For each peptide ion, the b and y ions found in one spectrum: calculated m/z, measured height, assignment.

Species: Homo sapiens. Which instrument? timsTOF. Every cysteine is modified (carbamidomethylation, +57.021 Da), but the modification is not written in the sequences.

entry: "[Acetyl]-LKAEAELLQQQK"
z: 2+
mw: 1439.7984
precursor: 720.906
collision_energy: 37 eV
productMz: [275.171,284.197,355.234,403.230,484.277,531.289,555.314,644.373,684.356,757.457,797.440,886.499,957.536,1086.579,1157.616,1294.700]
intensity: [41,87,40,42,42,75,100,65,46,20,37,38,23,44,59,25]
assignment: ["y2","b2","b3","y3","b4","y4","b5","y5","b6","y6","b7","y7","y8","y9","y10","b11"]

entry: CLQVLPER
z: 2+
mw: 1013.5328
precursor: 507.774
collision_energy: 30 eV
productMz: [274.122,401.214,402.181,501.249,514.298,613.367,614.333,741.425,854.509]
intensity: [95,85,66,63,44,73,43,100,50]
assignment: ["b2","y3","b3","b4","y4","y5","b5","y6","y7"]

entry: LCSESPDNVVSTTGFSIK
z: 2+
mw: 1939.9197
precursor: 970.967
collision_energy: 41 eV
productMz: [274.122,347.229,361.154,490.197,494.297,551.319,577.229,652.366,753.414,789.308,840.446,939.515,1002.420,1038.583,1101.488,1267.653,1364.706,1667.812]
intensity: [69,59,77,53,72,100,60,56,54,60,60,52,48,62,50,74,77,31]
assignment: ["b2","y3","b3","b4","y4","y5","b5","y6","y7","b7","y8","y9","b9","y10","b10","y12","y13","y16"]

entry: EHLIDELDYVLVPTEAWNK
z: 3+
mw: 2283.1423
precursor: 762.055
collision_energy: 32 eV
productMz: [267.109,423.211,447.235,472.745,483.232,493.277,518.272,529.287,564.764,578.822,608.304,614.298,647.315,670.840,720.374,737.346,748.362,768.901,819.425,845.415,850.430,919.465,944.484,965.457,1009.528,1012.504,1057.568,1128.521,1156.636,1227.589,1340.673]
intensity: [11,20,13,32,26,7,13,32,13,15,9,42,9,26,18,22,32,12,17,100,15,24,8,20,16,14,13,16,12,20,9]
assignment: ["b2","y7^2","y3","y8^2","b8^2","b4","y4","y9^2","b9^2","y10^2","b5","b10^2","y5","b11^2","b12^2","b6","y6","b13^2","b14^2","y7","b7","b16^2","y8","b8","y17^2","b17^2","y9","b9","y10","b10","b11"]

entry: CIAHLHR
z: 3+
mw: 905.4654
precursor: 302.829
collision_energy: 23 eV
productMz: [281.664,312.178,317.183,425.262,482.218,562.321,633.358]
intensity: [100,84,78,82,43,50,29]
assignment: ["y4^2","y2","y5^2","y3","b4","y4","y5"]

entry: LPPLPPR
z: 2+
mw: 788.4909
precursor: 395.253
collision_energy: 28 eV
productMz: [308.197,369.224,482.309,579.361,676.414]
intensity: [13,41,11,100,12]
assignment: ["b3","y3","y4","y5","y6"]

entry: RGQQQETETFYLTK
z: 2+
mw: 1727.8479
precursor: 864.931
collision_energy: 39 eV
productMz: [248.160,524.308,671.376,1058.486,1205.555,1368.618,1481.702,1582.750]
intensity: [100,60,44,46,35,25,25,40]
assignment: ["y2","y4","y5","b9","b10","b11","b12","b13"]

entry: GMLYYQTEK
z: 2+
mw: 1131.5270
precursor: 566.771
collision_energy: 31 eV
productMz: [276.155,302.153,377.203,465.217,505.262,628.280,668.325,756.339,831.388,944.472,1075.513]
intensity: [12,8,27,6,22,2,100,5,88,48,2]
assignment: ["y2","b3","y3","b4","y4","b5","y5","b6","y6","y7","y8"]

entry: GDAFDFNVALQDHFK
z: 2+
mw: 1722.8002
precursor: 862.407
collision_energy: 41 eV
productMz: [244.093,294.181,391.161,431.240,506.188,546.267,653.257,674.326,767.299,787.410,858.447,866.368,937.405,957.515,1050.489,1071.558,1178.548,1218.627,1333.654,1430.634,1480.722,1577.702]
intensity: [59,46,27,54,35,46,32,41,16,52,100,36,23,20,30,42,13,31,29,20,19,25]
assignment: ["b3","y2","b4","y3","b5","y4","b6","y5","b7","y6","y7","b8","b9","y8","b10","y9","b11","y10","y11","b13","y12","b14"]

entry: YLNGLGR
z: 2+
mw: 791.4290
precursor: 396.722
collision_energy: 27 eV
productMz: [277.155,345.224,516.289,561.303,629.373]
intensity: [16,16,100,5,80]
assignment: ["b2","y3","y5","b5","y6"]

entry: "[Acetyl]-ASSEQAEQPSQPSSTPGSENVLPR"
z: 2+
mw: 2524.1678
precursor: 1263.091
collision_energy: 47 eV
productMz: [272.172,385.256,417.162,545.220,598.367,616.257,727.410,745.300,873.358,968.516,1069.564,1185.502,1282.555,1340.680,1557.666,1652.824]
intensity: [51,52,45,24,55,63,66,100,20,47,52,27,49,48,38,20]
assignment: ["y2","y3","b4","b5","y5","b6","y6","b7","b8","y9","y10","b11","b12","y13","b15","y16"]

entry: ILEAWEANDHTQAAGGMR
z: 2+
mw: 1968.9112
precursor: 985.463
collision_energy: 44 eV
productMz: [742.377,791.383,927.457,1157.512,1280.591]
intensity: [79,99,91,76,100]
assignment: ["b6","y8","b8","y11","b11"]